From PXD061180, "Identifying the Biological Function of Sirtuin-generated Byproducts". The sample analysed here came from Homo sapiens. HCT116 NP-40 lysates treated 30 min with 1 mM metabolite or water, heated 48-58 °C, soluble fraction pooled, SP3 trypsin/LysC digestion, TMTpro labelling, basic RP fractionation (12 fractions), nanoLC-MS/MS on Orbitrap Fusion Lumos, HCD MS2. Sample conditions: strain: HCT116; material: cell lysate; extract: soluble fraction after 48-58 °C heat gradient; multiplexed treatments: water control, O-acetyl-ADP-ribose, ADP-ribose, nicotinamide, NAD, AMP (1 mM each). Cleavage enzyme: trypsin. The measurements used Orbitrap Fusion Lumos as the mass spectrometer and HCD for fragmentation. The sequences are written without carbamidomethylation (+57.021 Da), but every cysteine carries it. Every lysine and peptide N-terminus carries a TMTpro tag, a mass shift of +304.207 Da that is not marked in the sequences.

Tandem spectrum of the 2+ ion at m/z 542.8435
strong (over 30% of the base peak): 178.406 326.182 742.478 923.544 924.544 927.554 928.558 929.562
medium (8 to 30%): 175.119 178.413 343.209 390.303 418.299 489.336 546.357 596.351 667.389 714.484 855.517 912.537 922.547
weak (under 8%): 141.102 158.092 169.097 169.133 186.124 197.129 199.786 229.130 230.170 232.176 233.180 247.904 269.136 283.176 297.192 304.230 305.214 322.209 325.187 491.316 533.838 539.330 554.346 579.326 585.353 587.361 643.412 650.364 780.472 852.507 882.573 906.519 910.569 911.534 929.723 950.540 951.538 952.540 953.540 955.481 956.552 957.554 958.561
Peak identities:
175.119: y1
343.209: y3
539.330: y5
596.351: y6
667.389: y7
418.299: b1
489.336: b2
546.357: b3
643.412: b4
742.478: b5
910.569: b7
158.092: y1-NH3
229.130: y2-NH3
326.182: y3-NH3
579.326: y6-NH3
650.364: y7-NH3
390.303: a1
714.484: a5
882.573: a7
533.838: p-H2O(2+)
325.187: internal AGPV
305.214: cleaved tag
Plausible peptides:
  LAGPVPAR (0.99)
Mods: only the fixed ones; Intensity explained: 33%; Cleavages seen: 6 of 7; Source protein: Dynein axonemal assembly factor 5 (DNAAF5, Q86Y56); Residues: 125-132; Protein's organism: Homo sapiens; Order not fixed by the main ion series: P6-A7